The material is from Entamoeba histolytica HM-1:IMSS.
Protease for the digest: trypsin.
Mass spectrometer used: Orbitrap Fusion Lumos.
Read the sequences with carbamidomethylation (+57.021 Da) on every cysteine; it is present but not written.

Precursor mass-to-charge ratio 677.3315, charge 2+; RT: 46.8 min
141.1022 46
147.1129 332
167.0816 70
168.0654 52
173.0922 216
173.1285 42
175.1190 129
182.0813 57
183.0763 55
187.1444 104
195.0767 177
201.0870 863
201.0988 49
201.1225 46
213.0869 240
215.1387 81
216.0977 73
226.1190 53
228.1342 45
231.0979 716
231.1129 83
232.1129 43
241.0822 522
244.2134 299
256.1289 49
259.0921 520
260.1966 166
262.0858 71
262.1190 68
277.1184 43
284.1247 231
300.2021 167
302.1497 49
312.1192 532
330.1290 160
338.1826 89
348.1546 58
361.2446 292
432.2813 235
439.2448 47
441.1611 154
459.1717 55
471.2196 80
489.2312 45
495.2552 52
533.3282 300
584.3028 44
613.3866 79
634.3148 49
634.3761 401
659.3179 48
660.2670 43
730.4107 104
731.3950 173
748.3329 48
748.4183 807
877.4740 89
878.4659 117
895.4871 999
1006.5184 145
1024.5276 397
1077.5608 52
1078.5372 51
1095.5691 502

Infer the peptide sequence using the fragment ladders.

Precursor m/z 677.3315, charge 2+, neutral mass 1352.648 Da.

y series, read from the C-terminus, beginning at water plus a proton (19.018):
y1 147.1129: +128.0951 = K
y2 260.1966: +113.0837 = L/I
y3 361.2446: +101.0480 = T
y4 432.2813: +71.0367 = A
y5 533.3282: +101.0469 = T
y6 634.3761: +101.0479 = T
y7 748.4183: +114.0422 = N
y8 895.4871: +147.0688 = F
y9 1024.5276: +129.0405 = E
y10 1095.5691: +71.0415 = A
Between the last y ion and the whole peptide (MH+): 258.09 = tentatively E + E

Series: b; read from: N-terminus; start: a proton (1.007):
b2 259.0921: +258.0848 = tentatively E + E
b3 330.1290: +71.0369 = A
b4 459.1717: +129.0427 = E

Sequence with mass gaps: [258.0848 Da]AEFNTTATLK. Any L could be I.

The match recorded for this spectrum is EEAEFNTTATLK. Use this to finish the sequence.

Gap 258.0848 -> EE (258.085)
Total: 1352.646 Da calculated, 1352.648 Da from the precursor.

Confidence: secure
Fragment annotation: 895.4871: y8+, 201.0870: int(EA), 748.4183: y7+, 231.0979: a2+, 312.1192: b3-H2O+, 241.0822: b2-H2O+, 259.0921: b2+, 1095.5691: y10+, 634.3761: y6+, 1024.5276: y9+, 147.1129: y1+, 533.3282: y5+, 361.2446: y3+, 432.2813: y4+, 173.0922: int(TA), 731.3950: y7-NH3+, 260.1966: y2+, 330.1290: b3+, 441.1611: b4-H2O+, 1006.5184: y9-H2O+, 878.4659: y8-NH3+, 730.4107: y7-H2O+, 187.1444: int(TL-CO), 877.4740: y8-H2O+, 215.1387: int(TL), 216.0977: int(NT), 262.1190: int(FN), 348.1546: int(AEF), 183.0763: int(EA-H2O), 459.1717: b4+, 1077.5608: y10-H2O+, 1078.5372: y10-NH3+, 439.2448: y8-H2O++, 277.1184: int(EF)